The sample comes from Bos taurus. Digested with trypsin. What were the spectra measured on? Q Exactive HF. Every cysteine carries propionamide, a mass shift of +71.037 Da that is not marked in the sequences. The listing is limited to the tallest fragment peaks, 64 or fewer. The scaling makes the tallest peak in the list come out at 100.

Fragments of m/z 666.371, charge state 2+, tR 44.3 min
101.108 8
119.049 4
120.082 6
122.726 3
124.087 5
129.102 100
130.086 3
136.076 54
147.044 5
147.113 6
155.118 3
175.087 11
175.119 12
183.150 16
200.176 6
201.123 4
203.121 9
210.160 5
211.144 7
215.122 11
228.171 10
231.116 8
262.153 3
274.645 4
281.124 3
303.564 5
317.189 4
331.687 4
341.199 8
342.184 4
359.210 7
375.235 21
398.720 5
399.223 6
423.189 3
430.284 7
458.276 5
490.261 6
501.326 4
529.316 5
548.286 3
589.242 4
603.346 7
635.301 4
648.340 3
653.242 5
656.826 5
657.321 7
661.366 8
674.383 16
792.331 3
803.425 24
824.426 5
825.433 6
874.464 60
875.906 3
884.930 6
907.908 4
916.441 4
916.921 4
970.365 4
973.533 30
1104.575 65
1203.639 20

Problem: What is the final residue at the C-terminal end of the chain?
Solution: R (arginine).

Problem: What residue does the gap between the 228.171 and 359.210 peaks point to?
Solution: They sit 131.039 apart, and that matches methionine (M) (residue mass 131.040).

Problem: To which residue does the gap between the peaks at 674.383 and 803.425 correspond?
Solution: The observed gap, 129.042, agrees with the residue mass of glutamate (E), 129.043.

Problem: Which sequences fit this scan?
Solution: {"KVMVAEALDISR": "near certain"}

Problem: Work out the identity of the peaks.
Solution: 1104.575: y10, 874.464: y8, 973.533: y9, 803.425: y7, 375.235: y3, 1203.639: y11, 674.383: y6, 175.119: y1, 228.171: b2, 203.121: VM-CO internal, 231.116: VM internal, 101.108: a1, 341.199: b3-H2O, 603.346: y5, 211.144: b2-NH3, 430.284: a4, 359.210: b3, 490.261: y4, 200.176: a2, 210.160: b2-H2O, 458.276: b4, 529.316: b5, 501.326: a5, 201.123: IS internal, 342.184: b3-NH3, 262.153: y2

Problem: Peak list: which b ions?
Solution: b2, b3, b4 and b5.

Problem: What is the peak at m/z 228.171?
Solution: Peak at m/z 228.171, assigned b2: the first 2 residues (KV), charge 1+.

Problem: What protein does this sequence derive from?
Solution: Succinate--CoA ligase [GDP-forming] subunit beta, mitochondrial (SUCLG2, Q3MHX5), residues 139 to 150; number of other genes with the same peptide: 1.